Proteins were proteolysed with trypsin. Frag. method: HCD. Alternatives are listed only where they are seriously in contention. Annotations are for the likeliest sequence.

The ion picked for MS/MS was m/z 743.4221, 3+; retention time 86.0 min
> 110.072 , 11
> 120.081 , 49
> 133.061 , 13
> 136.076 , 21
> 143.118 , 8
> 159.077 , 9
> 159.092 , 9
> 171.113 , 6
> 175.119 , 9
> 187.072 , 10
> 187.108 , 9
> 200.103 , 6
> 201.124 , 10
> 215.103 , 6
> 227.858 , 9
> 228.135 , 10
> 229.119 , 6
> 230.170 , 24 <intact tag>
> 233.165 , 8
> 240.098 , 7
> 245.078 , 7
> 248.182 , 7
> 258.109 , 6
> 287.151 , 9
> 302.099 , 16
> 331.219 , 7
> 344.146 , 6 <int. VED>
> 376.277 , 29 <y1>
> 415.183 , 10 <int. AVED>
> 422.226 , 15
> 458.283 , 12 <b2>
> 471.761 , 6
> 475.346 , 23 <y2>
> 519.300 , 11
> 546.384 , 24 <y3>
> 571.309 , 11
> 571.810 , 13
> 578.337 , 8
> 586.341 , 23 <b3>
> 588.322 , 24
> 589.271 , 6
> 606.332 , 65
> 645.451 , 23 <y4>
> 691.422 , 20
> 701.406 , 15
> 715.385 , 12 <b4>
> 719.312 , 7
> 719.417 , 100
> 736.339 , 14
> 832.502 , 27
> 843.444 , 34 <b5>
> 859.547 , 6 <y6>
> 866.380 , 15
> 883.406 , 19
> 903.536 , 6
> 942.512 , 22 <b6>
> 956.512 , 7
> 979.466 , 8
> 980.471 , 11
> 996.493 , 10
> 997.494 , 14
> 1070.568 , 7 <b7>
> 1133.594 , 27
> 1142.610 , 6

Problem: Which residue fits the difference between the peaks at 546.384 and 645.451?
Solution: A residue mass of 99.068, that of valine (V), matches the observed gap of 99.067.

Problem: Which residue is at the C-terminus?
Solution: Lysine [K].

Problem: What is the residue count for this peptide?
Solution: The peptide has 16 residues.

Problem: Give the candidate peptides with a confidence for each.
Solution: (tmt)-DIQEQVQAVEDVVAVK(tmt) (confidence 99%)